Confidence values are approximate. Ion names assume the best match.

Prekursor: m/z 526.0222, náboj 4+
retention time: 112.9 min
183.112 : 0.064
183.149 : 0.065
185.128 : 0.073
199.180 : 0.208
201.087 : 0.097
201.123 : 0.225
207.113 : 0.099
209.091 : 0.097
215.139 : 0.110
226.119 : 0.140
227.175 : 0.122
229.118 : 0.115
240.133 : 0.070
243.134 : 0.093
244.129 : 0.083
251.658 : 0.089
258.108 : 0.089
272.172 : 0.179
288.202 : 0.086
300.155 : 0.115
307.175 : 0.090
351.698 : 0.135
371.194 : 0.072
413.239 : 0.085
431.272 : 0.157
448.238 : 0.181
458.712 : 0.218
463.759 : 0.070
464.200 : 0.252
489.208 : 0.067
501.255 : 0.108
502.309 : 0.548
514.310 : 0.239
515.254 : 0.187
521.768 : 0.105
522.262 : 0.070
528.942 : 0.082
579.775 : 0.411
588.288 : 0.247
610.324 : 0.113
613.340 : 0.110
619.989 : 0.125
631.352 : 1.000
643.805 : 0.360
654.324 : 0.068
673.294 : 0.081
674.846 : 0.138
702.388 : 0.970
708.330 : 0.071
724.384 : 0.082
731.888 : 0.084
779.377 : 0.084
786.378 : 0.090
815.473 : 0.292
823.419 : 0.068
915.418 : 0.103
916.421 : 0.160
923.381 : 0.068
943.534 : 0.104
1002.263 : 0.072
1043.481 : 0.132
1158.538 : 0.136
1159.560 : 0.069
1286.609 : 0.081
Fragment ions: 185.128: internal-LA, 201.087: b4-NH3++, 201.123: internal-DL-CO, 215.139: internal-LE-CO, 226.119: b2-H2O+, 229.118: internal-DL, 243.134: internal-LE, 244.129: b2+, 251.658: y4++, 258.108: internal-EQ, 307.175: y5-H2O++, 351.698: y6++, 371.194: internal-LEQ, 431.272: y3+, 458.712: b8++, 463.759: y8-NH3++, 502.309: y4+, 515.254: b9++, 521.768: p-NH3++++, 528.942: y13+++, 579.775: b10++, 613.340: y5-H2O+, 619.989: y16+++, 631.352: y5+, 643.805: b11++, 654.324: b6+, 702.388: y6+, 724.384: y12++, 815.473: y7+, 916.421: b8+, 943.534: y8+, 1158.538: b10+, 1286.609: b11+
ID: DKSSVHFDLEQLAEAQKR
Estimated confidence: very high, 99%
Mods: none
Molecular formula: C90H145N27O31
From protein: Uncharacterized protein (CT0398, Q8KFC9)
Position in protein: 78-95
Organism: Chlorobaculum tepidum
Measured neutral mass: 2100.060 Da
Stretches of unproven order: D1-K2, S3-V5, F7-D8, Q16-R18

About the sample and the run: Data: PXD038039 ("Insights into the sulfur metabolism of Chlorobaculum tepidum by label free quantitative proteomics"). The sample under study is from Chlorobaculum tepidum TLS. Experimental condition: material: whole cell lysate; time: 20 hours post incubation. Proteolysis was carried out with trypsin. Fragment ions were generated by HCD.